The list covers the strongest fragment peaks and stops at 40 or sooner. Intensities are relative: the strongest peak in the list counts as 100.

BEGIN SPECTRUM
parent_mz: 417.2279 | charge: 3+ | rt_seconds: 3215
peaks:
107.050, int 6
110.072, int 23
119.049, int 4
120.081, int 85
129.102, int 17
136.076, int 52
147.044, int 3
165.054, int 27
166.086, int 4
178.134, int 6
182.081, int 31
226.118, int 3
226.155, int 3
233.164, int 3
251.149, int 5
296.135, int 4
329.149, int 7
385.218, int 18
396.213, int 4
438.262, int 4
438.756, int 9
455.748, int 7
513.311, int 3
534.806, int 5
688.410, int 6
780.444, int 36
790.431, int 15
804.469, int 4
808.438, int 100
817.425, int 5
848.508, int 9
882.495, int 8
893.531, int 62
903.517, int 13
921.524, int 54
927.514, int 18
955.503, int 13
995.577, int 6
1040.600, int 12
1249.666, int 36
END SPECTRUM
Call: RLDKSAHLFY
Confidence: 99%
Modifications: none | Formula: C58H88N16O15 | Theoretical neutral mass: 1248.6615 Da | Precursor error: +0.3 ppm | Bonds covered: 5 of 9 | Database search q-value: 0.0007 | Species: Homo sapiens | Observed mass: 1248.662 Da | Stretches of unproven order: R1-D3, S5-H7
Peak identities: 182.081 [y(1)] | 329.149 [y(2)] | 385.218 [b(3)] | 513.311 [b(4)] | 808.438 [b(7)] | 921.524 [b(8)] | 534.806 [b(9)++] | 790.431 [b(7)-H2O] | 396.213 [b(7)-NH3++] | 903.517 [b(8)-H2O] | 780.444 [a(7)] | 893.531 [a(8)] | 1249.666 [precursor] | 251.149 [internal-HL] | 296.135 [internal-SAH] | 110.072 [imm H] | 120.081 [imm F] | 136.076 [imm Y]

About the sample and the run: Taxonomy: Homo sapiens. Experimental condition: extract: MHC class I immunoprecipitated peptides. The analysis was done without digesting the sample with a protease. The mass spectrometer was orbitrap.